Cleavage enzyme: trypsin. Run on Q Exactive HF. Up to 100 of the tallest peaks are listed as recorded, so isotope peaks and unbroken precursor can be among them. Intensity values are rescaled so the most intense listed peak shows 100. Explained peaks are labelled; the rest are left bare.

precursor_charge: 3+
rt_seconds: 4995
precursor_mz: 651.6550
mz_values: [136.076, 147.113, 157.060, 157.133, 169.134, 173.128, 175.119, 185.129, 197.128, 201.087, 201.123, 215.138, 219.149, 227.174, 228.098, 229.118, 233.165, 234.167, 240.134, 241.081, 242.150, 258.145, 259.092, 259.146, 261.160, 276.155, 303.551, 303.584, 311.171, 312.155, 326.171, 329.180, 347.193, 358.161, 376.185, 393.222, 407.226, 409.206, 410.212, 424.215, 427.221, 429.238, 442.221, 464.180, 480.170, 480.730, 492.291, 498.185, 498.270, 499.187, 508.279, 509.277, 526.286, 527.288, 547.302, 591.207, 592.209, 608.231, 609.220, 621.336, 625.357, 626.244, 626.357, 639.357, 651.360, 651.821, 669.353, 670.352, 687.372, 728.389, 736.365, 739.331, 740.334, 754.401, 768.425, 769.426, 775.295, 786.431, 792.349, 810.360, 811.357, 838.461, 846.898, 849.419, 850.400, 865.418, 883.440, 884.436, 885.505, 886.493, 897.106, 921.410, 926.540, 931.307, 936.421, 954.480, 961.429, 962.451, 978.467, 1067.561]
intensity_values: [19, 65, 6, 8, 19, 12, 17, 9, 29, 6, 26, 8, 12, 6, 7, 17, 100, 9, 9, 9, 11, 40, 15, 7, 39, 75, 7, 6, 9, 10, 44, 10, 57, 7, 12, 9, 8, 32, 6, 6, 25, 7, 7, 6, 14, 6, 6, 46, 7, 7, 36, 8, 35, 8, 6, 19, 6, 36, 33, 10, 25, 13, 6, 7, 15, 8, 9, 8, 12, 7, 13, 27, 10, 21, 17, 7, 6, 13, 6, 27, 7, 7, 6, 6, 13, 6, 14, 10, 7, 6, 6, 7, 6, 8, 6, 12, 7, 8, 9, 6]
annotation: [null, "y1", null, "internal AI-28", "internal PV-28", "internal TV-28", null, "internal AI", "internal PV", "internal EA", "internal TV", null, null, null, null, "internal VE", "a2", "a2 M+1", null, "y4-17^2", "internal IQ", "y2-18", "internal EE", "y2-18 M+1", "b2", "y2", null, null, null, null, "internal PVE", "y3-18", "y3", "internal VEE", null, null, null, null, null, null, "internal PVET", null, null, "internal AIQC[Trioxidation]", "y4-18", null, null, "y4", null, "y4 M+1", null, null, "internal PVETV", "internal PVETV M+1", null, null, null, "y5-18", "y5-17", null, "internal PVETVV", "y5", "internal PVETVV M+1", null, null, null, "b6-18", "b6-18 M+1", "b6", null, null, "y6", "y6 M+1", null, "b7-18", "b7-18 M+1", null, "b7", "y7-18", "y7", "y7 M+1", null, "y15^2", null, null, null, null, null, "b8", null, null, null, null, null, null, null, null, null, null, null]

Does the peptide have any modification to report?
Yes, the following: trioxidation on C14.

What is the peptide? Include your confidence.
IFPVETVVEEAIQC[Trioxidation]AEK
P(correct): 0.90

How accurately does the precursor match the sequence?
Since the calculated m/z is 651.6556, the error works out to -0.9 ppm.